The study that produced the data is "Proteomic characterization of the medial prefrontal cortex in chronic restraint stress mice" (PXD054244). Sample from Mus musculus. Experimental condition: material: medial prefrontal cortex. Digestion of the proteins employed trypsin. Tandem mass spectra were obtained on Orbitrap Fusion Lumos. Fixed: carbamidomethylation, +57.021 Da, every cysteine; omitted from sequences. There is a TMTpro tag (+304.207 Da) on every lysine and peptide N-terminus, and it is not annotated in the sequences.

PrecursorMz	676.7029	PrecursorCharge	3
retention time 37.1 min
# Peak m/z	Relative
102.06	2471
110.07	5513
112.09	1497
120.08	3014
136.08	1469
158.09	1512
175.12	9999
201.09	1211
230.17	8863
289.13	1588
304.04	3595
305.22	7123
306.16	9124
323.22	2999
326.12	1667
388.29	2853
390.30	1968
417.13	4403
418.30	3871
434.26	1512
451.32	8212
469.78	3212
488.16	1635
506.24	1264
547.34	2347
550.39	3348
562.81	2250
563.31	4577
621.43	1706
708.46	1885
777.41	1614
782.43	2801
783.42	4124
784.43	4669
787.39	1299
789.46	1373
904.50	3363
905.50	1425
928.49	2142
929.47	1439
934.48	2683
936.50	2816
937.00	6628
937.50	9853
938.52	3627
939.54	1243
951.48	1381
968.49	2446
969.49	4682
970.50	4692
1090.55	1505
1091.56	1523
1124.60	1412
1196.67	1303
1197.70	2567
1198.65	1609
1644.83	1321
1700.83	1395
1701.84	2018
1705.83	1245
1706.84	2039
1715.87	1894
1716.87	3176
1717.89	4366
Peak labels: [(175.12, "y1+"), (306.16, "y2+"), (506.24, "y4+"), (469.78, "y5++"), (1124.60, "y7+"), (562.81, "y7++"), (418.30, "b1+"), (547.34, "b2+"), (789.46, "b4+"), (904.50, "b5+"), (1090.55, "b7+"), (158.09, "y1-NH3+"), (289.13, "y2-NH3+"), (390.30, "a1+"), (102.06, "immonium E"), (112.09, "immonium R-NH3"), (305.22, "cleaved tag"), (1091.56, "b7+ 13C")]
Best match: LEELDADKAEMR 99%
Monoisotopic mass: 2027.0854 Da | Mass error: +0.7 ppm | Cleavages seen: 8 of 11 | Protein's organism: Mus musculus | Precursor neutral mass: 2027.087 Da | Order not shown by the fragments: E3-L4, A6-D7, A9-E10